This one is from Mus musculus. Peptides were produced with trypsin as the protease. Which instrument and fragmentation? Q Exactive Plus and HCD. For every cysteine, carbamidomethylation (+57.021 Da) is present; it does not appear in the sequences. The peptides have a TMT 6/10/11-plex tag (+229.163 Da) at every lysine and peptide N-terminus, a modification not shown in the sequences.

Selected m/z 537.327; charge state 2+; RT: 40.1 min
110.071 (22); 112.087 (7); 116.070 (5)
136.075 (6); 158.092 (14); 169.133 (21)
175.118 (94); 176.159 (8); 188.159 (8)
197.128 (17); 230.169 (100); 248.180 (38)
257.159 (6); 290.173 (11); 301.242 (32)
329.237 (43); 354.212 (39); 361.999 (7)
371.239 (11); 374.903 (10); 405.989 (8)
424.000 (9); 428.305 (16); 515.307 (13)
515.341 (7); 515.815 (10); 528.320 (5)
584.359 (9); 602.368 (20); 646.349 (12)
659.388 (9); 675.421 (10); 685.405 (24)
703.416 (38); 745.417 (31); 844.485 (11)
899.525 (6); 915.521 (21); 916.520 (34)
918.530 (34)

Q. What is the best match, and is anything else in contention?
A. VVSSTPVR (99%)

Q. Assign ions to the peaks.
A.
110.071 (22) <unknown>; 112.087 (7) <imm R-NH3>; 116.070 (5) <unknown>
136.075 (6) <unknown>; 158.092 (14) <y1-NH3>; 169.133 (21) <int PV-CO>
175.118 (94) <y1>; 176.159 (8) <unknown>; 188.159 (8) <unknown>
197.128 (17) <int PV>; 230.169 (100) <whole tag>; 248.180 (38) <unknown>
257.159 (6) <y2-NH3>; 290.173 (11) <unknown>; 301.242 (32) <a1>
329.237 (43) <b1>; 354.212 (39) <y3-NH3>; 361.999 (7) <unknown>
371.239 (11) <y3>; 374.903 (10) <unknown>; 405.989 (8) <unknown>
424.000 (9) <unknown>; 428.305 (16) <b2>; 515.307 (13) <unknown>
515.341 (7) <b3>; 515.815 (10) <unknown>; 528.320 (5) <p-H2O²⁺>
584.359 (9) <b4-H2O>; 602.368 (20) <b4>; 646.349 (12) <y6>
659.388 (9) <unknown>; 675.421 (10) <a5>; 685.405 (24) <b5-H2O>
703.416 (38) <b5>; 745.417 (31) <y7>; 844.485 (11) <unknown>
899.525 (6) <unknown>; 915.521 (21) <unknown>; 916.520 (34) <unknown>
918.530 (34) <unknown>

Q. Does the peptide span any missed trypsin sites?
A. Missed sites: 0.

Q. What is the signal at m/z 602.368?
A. The ion observed at m/z 602.368 is b4. It represents the first 4 residues (VVSS), charge 1+.

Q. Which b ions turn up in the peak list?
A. b1, b2, b3, b4 and b5.

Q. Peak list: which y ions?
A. y1, y3, y6 and y7.